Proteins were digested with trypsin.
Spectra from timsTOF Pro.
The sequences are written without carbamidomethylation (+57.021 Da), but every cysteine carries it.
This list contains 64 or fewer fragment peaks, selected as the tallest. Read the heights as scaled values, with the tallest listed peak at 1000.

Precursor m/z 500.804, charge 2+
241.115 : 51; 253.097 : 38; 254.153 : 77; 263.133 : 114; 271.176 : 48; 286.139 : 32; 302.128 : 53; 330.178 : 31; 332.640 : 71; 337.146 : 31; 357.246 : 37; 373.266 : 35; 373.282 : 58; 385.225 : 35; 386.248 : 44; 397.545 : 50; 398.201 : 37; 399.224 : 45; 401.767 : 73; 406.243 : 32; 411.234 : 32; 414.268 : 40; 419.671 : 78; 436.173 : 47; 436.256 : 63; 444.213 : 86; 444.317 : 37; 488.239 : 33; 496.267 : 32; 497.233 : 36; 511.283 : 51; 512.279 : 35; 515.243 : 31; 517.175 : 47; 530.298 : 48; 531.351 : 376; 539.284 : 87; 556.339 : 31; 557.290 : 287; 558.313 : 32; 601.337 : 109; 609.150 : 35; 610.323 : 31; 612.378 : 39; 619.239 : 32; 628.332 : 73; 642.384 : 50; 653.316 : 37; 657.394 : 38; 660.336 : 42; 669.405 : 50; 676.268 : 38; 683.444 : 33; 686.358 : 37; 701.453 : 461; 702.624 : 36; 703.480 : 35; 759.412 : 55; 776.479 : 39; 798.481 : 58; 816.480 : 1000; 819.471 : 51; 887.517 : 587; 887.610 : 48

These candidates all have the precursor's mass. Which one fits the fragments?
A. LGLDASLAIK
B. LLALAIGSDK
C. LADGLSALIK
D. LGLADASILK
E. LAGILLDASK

LADGLSALIK, listed as C. b and y ions matched in the spectrum: 5 for A, 1 for B, 8 for C, 4 for D and 2 for E.

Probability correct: 0.99
Peak identities:
373.282: y3
444.317: y4
531.351: y5
701.453: y7
816.480: y8
887.517: y9
557.290: b6
628.332: b7
683.444: y7-H2O
539.284: b6-H2O
610.323: b7-H2O
286.139: internal DGL